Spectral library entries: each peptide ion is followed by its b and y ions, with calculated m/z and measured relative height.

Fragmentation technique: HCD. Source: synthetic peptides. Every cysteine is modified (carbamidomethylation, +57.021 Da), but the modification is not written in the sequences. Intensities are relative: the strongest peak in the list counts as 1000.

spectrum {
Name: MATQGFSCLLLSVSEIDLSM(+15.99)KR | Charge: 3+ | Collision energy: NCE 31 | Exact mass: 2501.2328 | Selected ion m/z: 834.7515
mz:203.085 ab:1000 = b2; mz:1094.551 ab:791 = y9
mz:1280.651 ab:628 = y11; mz:1036.032 ab:604 = y18++
mz:175.119 ab:465 = y1; mz:765.392 ab:465 = y6
mz:933.987 ab:442 = y16++; mz:1007.519 ab:395 = y8
mz:304.133 ab:372 = b3; mz:878.476 ab:349 = y7
mz:1393.736 ab:349 = y12; mz:890.471 ab:326 = y15++
mz:650.365 ab:302 = y5; mz:537.281 ab:279 = y4
mz:640.829 ab:279 = y11++; mz:753.913 ab:279 = y13++
mz:697.371 ab:256 = y12++; mz:810.455 ab:256 = y14++
mz:1193.620 ab:256 = y10; mz:547.779 ab:163 = y9++
mz:1100.061 ab:163 = y19++; mz:597.313 ab:116 = y10++
mz:1150.585 ab:116 = y20++; mz:1506.820 ab:116 = y13
mz:432.191 ab:93 = b4; mz:439.742 ab:70 = y7++
}

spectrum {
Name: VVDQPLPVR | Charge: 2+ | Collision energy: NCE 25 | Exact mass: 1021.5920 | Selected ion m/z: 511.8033
mz:581.377 ab:1000 = y5; mz:824.462 ab:840 = y7
mz:199.144 ab:400 = b2; mz:709.436 ab:150 = y6
mz:371.240 ab:140 = y3; mz:442.230 ab:130 = b4
mz:314.171 ab:110 = b3; mz:923.531 ab:60 = y8
mz:291.192 ab:40 = y5++; mz:412.735 ab:40 = y7++
mz:484.324 ab:40 = y4; mz:462.269 ab:30 = y8++
mz:175.119 ab:20 = y1; mz:355.221 ab:20 = y6++
mz:652.366 ab:20 = b6; mz:539.282 ab:10 = b5
}

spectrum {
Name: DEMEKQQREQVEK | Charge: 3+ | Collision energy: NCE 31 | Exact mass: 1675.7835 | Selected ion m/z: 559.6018
mz:716.864 ab:1000 = y11++; mz:651.344 ab:540 = y10++
mz:245.077 ab:460 = b2; mz:586.823 ab:380 = y9++
mz:147.113 ab:230 = y1; mz:765.846 ab:210 = b12++
mz:701.325 ab:140 = b11++; mz:522.775 ab:130 = y8++
mz:276.155 ab:80 = y2; mz:376.117 ab:70 = b3
mz:458.746 ab:50 = y7++; mz:781.386 ab:40 = y12++
mz:505.160 ab:30 = b4; mz:375.224 ab:20 = y3
mz:394.717 ab:20 = y6++; mz:1044.543 ab:20 = y8
}

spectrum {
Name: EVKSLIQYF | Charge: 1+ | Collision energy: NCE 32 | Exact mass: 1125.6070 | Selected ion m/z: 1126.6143
mz:557.329 ab:1000 = b5; mz:670.413 ab:877 = b6
mz:444.245 ab:726 = b4; mz:798.472 ab:493 = b7
mz:898.503 ab:343 = y7; mz:357.213 ab:260 = b3
}

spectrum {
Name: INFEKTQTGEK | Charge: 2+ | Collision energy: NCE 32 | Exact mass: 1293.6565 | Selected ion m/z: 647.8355
mz:591.293 ab:1000 = y10++; mz:228.134 ab:780 = b2
mz:663.331 ab:730 = y6; mz:1067.537 ab:700 = y9
mz:534.272 ab:600 = y9++; mz:791.426 ab:570 = y7
mz:920.468 ab:570 = y8; mz:147.113 ab:260 = y1
mz:434.225 ab:240 = y4; mz:333.177 ab:190 = y3
mz:562.283 ab:190 = y5; mz:375.203 ab:170 = b3
mz:1181.580 ab:170 = y10; mz:504.245 ab:80 = b4
mz:396.217 ab:70 = y7++; mz:460.738 ab:50 = y8++
mz:733.388 ab:50 = b6; mz:276.155 ab:30 = y2
mz:632.340 ab:30 = b5
}

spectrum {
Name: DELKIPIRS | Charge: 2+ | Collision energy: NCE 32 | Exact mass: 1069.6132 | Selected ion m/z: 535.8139
mz:472.288 ab:1000 = y4; mz:585.372 ab:670 = y5
mz:245.077 ab:430 = b2; mz:713.467 ab:430 = y6
mz:599.340 ab:140 = b5; mz:826.551 ab:120 = y7
mz:413.779 ab:110 = y7++; mz:358.161 ab:90 = b3
mz:357.237 ab:70 = y6++; mz:478.300 ab:40 = y8++
mz:486.256 ab:40 = b4; mz:483.293 ab:30 = b8++
mz:262.151 ab:20 = y2; mz:375.235 ab:10 = y3
}

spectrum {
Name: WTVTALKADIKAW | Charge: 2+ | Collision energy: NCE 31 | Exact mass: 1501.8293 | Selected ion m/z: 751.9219
mz:276.134 ab:1000 = y2; mz:649.877 ab:1000 = b12++
mz:288.134 ab:865 = b2; mz:1116.641 ab:635 = y10
mz:986.531 ab:615 = b9; mz:658.882 ab:562 = y12++
mz:1099.615 ab:521 = b10; mz:404.229 ab:500 = y3
mz:205.097 ab:490 = y1; mz:608.358 ab:490 = y11++
mz:831.472 ab:490 = y7; mz:944.556 ab:438 = y8
mz:517.313 ab:385 = y4; mz:1215.710 ab:365 = y11
mz:1015.594 ab:354 = y9; mz:703.377 ab:302 = y6
mz:871.504 ab:208 = b8; mz:558.824 ab:188 = y10++
mz:632.340 ab:188 = y5; mz:559.287 ab:156 = b5
mz:614.358 ab:146 = b11++; mz:488.250 ab:115 = b4
}

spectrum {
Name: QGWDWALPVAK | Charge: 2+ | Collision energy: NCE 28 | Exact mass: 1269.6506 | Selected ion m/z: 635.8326
mz:414.271 ab:1000 = y4; mz:598.392 ab:710 = y6
mz:784.472 ab:490 = y7; mz:899.499 ab:440 = y8
mz:527.355 ab:360 = y5; mz:1085.578 ab:200 = y9
mz:147.113 ab:190 = y1; mz:218.150 ab:190 = y2
mz:186.087 ab:140 = b2; mz:372.167 ab:100 = b3
mz:1142.599 ab:100 = y10; mz:487.194 ab:60 = b4
mz:857.394 ab:30 = b7; mz:1124.552 ab:30 = b10
mz:317.218 ab:20 = y3; mz:744.310 ab:20 = b6
}

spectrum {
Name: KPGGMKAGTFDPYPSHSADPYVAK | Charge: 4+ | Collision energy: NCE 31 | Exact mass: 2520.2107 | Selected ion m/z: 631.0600
mz:577.334 ab:1000 = y5; mz:586.291 ab:816 = y11++
mz:716.349 ab:684 = y13++; mz:545.771 ab:526 = b11++
mz:218.150 ab:434 = y2; mz:850.430 ab:421 = y8
mz:147.113 ab:329 = y1; mz:648.969 ab:316 = b19+++
mz:1171.574 ab:303 = y11; mz:675.829 ab:276 = b13++
mz:494.248 ab:250 = y9++; mz:798.379 ab:224 = y23+++
mz:763.398 ab:197 = y7; mz:1090.535 ab:171 = b11
mz:471.238 ab:158 = b5; mz:667.822 ab:158 = y12++
mz:847.396 ab:158 = y15++; mz:537.764 ab:145 = y10++
mz:317.218 ab:132 = y3; mz:972.949 ab:132 = b19++
mz:488.258 ab:118 = b10++; mz:1074.521 ab:118 = y10
mz:226.155 ab:105 = b2; mz:681.319 ab:105 = b20+++
mz:987.489 ab:105 = y9; mz:692.361 ab:92 = y6
mz:767.872 ab:92 = b15++; mz:594.298 ab:79 = b12++
mz:1103.007 ab:79 = b21++; mz:477.902 ab:66 = y13+++
mz:773.862 ab:66 = y14++; mz:792.376 ab:66 = b23+++
mz:926.431 ab:66 = y17++; mz:1091.517 ab:66 = y20++
mz:975.508 ab:53 = b10; mz:735.674 ab:39 = b21+++
mz:766.028 ab:39 = y22+++; mz:897.920 ab:39 = y16++
}

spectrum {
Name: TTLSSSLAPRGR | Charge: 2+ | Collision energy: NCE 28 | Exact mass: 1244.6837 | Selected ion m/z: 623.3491
mz:522.301 ab:1000 = y10++; mz:843.480 ab:520 = y8
mz:930.512 ab:520 = y9; mz:485.294 ab:450 = y4
mz:203.103 ab:430 = b2; mz:572.825 ab:360 = y11++
mz:556.331 ab:330 = y5; mz:1071.579 ab:290 = b11
mz:669.415 ab:260 = y6; mz:232.140 ab:250 = y2
mz:465.759 ab:250 = y9++; mz:175.119 ab:230 = y1
mz:1043.596 ab:170 = y10; mz:378.727 ab:140 = y7++
mz:1014.558 ab:140 = b10; mz:316.187 ab:130 = b3
mz:690.367 ab:130 = b7; mz:761.404 ab:120 = b8
mz:335.211 ab:110 = y6++; mz:403.219 ab:110 = b4
mz:490.251 ab:100 = b5
}